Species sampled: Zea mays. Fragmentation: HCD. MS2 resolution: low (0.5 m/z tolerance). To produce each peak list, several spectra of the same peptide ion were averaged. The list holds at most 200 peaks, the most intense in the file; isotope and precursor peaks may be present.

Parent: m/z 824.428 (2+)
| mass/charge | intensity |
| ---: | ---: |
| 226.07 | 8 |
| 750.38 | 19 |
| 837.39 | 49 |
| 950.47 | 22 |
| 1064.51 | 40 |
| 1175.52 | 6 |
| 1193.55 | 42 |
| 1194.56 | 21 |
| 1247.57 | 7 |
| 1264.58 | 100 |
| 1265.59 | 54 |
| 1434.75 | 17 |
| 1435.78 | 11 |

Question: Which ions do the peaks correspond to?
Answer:
* 750.38 = y(5)
* 837.39 = y(6)
* 950.47 = y(7)
* 1064.51 = y(8)
* 1193.55 = y(9)
* 1264.58 = y(10)
* 1434.75 = y(12)
* 1175.52 = y(9)-H2O
* 1247.57 = y(10)-NH3
* 1194.56 = y(9) M+1
* 1265.59 = y(10) M+1
* 1435.78 = y(12) M+1

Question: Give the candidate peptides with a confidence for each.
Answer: VNGIAENLSWEIFR
Confidence in the match: firm